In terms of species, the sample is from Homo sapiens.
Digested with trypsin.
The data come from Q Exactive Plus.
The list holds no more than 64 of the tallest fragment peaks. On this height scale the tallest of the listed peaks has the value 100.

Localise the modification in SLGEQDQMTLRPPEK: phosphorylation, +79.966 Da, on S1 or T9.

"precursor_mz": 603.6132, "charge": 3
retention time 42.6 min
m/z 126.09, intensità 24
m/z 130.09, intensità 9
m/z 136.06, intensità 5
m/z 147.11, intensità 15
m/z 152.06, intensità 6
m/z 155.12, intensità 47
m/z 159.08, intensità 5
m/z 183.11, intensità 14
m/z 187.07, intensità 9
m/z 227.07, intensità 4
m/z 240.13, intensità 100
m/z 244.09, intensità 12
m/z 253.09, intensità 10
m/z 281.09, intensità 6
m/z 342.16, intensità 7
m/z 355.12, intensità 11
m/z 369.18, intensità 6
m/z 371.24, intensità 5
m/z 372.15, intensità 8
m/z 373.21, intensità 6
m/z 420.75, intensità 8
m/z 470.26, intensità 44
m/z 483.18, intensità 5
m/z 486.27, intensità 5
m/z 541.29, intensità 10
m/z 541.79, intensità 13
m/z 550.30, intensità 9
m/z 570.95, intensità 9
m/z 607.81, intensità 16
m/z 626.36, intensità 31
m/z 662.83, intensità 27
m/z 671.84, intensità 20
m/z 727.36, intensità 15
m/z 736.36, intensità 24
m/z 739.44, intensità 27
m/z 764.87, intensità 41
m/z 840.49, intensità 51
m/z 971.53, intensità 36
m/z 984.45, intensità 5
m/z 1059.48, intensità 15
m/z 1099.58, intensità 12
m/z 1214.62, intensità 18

Judged by y13++ at 764.87, y7 at 840.49 and y8 at 971.53, the fit is to S1 and not to T9. The site turns out to be S1: S[Phospho]LGEQDQMTLRPPEK.

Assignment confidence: 0.99
Labelled peaks:
mz,ion
130.09,y1-NH3
147.11,y1
159.08,internal-GE-CO
183.11,b2-H3PO4
187.07,internal-GE
240.13,b3-H3PO4
244.09,internal-QD
253.09,a2
281.09,b2
369.18,b4-H3PO4
371.24,internal-TLR
372.15,internal-QDQ
373.21,y3
420.75,y7++
470.26,y4
486.27,y8++
541.29,y9-H2O++
541.79,y9-NH3++
550.30,y9++
570.95,precursor-H3PO4+++
607.81,y10++
626.36,y5
671.84,y11++
727.36,y12-H2O++
736.36,y12++
739.44,y6
764.87,y13++
840.49,y7
971.53,y8
1099.58,y9
1214.62,y10